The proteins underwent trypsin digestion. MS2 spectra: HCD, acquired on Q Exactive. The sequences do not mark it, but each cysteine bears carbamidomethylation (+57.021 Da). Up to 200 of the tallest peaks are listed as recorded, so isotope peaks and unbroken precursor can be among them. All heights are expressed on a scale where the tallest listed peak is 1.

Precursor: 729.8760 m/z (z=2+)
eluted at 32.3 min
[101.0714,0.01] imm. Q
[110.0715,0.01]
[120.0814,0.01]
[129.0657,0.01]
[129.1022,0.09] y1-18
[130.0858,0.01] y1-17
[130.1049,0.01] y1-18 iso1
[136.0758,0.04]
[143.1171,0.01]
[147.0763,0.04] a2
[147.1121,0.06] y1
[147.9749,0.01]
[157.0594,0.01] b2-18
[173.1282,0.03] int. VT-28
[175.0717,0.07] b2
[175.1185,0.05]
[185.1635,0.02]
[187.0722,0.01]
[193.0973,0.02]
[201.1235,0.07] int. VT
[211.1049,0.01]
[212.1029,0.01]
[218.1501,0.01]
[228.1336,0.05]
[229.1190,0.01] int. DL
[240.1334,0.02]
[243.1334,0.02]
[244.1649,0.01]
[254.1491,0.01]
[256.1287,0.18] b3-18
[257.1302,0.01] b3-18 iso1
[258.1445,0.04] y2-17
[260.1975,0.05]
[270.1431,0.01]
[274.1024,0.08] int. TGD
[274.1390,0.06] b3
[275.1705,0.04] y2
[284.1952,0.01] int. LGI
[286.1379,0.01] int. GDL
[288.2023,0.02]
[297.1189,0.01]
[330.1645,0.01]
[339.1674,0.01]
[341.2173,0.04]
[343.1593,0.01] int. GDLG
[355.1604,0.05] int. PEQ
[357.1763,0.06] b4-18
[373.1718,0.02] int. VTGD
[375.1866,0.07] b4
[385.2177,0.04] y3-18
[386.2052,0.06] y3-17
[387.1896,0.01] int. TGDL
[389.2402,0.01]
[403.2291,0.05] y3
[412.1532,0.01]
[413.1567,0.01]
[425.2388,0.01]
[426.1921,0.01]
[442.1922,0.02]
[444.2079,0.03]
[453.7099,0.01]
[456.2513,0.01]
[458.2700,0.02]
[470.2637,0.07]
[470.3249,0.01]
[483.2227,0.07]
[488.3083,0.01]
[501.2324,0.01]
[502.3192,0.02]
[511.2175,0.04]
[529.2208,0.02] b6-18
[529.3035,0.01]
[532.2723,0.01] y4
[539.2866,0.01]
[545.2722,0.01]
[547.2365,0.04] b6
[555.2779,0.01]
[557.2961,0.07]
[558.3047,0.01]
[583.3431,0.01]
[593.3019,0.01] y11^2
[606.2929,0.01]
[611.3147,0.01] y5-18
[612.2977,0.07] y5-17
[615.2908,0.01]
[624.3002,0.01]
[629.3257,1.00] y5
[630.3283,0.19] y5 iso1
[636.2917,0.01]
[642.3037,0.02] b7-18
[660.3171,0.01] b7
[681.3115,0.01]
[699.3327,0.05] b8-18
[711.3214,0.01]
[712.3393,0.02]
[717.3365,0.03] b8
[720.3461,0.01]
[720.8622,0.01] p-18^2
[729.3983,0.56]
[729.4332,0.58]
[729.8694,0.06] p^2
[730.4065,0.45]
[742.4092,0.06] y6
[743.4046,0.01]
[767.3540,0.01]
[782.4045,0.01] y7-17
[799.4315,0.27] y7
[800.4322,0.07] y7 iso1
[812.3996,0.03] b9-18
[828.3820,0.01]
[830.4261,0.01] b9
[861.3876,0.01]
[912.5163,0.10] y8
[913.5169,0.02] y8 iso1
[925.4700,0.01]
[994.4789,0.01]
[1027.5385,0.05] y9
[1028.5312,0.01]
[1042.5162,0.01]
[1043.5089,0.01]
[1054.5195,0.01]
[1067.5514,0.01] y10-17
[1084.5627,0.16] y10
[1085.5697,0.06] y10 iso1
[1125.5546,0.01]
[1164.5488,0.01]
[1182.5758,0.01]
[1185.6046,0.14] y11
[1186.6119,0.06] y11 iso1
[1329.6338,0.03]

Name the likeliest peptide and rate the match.
SSVTGDLGIPEQQK, probability 0.99

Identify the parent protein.
Titin (PSYICH_LOCUS13344, A0A9P0D1M7), residues 826 to 839.

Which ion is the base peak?
Peak m/z 629.3257 -> y5: the last 5 residues (PEQQK), charge 1+.

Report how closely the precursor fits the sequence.
Since the calculated m/z is 729.8754, the error works out to +0.9 ppm.

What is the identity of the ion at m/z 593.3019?
What appears at m/z 593.3019 is y11^2, namely the last 11 residues (TGDLGIPEQQK), charge 2+.